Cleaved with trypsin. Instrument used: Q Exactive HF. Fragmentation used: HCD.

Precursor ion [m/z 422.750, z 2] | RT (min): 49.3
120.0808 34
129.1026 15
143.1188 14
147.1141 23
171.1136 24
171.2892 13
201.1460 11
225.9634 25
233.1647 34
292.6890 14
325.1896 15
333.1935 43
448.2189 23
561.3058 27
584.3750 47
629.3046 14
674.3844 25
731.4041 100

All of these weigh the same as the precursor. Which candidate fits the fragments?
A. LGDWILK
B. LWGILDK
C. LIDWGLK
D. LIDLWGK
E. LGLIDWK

Option E, LGLIDWK. Matched b and y ions by option: 4 for A, 2 for B, 2 for C, 2 for D and 7 for E.

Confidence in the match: firm, 99%
Peak annotations: 147.1141 = y1, 333.1935 = y2, 448.2189 = y3, 561.3058 = y4, 674.3844 = y5, 731.4041 = y6, 171.1136 = b2, 129.1026 = y1-18, 143.1188 = a2